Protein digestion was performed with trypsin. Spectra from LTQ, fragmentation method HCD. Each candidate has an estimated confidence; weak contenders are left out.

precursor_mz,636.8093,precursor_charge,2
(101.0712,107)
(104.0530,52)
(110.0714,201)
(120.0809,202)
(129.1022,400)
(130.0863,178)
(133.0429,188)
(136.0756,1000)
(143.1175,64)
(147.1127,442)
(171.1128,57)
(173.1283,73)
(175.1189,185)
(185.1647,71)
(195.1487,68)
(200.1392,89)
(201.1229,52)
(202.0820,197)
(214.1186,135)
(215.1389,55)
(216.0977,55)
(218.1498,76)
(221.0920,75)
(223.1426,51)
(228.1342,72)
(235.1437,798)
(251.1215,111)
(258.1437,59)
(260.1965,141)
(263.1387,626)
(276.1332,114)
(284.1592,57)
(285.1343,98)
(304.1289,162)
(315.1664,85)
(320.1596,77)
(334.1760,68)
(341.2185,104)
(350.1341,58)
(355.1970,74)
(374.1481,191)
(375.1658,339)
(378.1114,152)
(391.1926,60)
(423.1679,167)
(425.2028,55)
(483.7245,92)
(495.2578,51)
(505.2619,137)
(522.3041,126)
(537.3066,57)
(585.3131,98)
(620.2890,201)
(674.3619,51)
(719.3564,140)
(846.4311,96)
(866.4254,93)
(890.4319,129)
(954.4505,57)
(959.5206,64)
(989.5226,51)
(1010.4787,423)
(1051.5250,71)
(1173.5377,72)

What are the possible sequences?
VYGSFVDTQEK
Conf.: 0.99
Alternatives: nothing close

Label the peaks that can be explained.
101.0712 immonium Q; 120.0809 immonium F; 129.1022 y1-H2O; 130.0863 y1-NH3; 136.0756 immonium Y; 147.1127 y1; 221.0920 int YG; 235.1437 a2; 258.1437 y2-H2O; 263.1387 b2; 320.1596 b3; 334.1760 int SFV; 425.2028 y7-NH3^2; 505.2619 y4; 620.2890 y5; 719.3564 y6; 866.4254 y7; 1010.4787 y9; 1173.5377 y10

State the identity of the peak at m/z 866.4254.
Peak at m/z 866.4254, assigned y7: the last 7 residues (FVDTQEK), charge 1+.

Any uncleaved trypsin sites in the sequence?
No.

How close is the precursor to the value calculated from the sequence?
The calculated value is m/z 636.8090, and the resulting error is +0.5 ppm.